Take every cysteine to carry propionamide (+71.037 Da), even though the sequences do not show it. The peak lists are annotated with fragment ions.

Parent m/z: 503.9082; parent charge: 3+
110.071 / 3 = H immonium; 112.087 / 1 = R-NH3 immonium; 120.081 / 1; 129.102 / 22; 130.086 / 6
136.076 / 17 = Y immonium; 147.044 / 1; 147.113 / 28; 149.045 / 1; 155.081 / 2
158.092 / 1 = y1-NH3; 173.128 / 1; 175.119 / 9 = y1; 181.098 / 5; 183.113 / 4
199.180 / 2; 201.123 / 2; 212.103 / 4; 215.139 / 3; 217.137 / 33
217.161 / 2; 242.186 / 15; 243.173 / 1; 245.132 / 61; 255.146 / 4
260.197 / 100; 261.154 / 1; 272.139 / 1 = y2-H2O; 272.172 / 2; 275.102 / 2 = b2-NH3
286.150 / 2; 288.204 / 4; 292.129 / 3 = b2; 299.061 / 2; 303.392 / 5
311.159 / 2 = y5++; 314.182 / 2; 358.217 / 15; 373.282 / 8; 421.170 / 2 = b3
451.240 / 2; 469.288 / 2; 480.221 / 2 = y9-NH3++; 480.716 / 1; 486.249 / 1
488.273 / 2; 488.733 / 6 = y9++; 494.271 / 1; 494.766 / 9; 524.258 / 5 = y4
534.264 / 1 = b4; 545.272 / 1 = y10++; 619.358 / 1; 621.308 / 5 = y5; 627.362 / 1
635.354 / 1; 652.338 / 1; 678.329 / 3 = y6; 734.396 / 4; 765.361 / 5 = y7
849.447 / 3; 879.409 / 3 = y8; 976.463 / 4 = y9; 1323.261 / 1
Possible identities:
* YQELPNSGPPHDR (almost certain)
Modifications: none
Chemical formula: C65H96N20O22
Monoisotopic mass: 1508.7008 Da
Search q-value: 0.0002
From protein: Interferon-induced, double-stranded RNA-activated protein kinase (EIF2AK2, P19525)
Residues: 27-39
Organism: Homo sapiens
Residues the ladder does not order: Y1-Q2, P10-D12

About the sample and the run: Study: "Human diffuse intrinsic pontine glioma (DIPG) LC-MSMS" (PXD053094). Taxonomy: Homo sapiens. The study examines how H3.3K27M oncohistones drive CREB5/ID1 expression to sustain stem-like states in diffuse intrinsic pontine glioma cells, and how CREB5 cooperates with BRG1. Flag-tag immunoprecipitation coupled with mass spectrometry was used to identify interaction partners of a Flag-tagged bait, compared with an empty-vector control. The sample: material: anti-Flag immunoprecipitate from whole-cell lysate; extract: Flag affinity pull-down, SDS-PAGE gel bands. Protein cleavage by trypsin. Data were collected with HCD fragmentation on Q Exactive HF.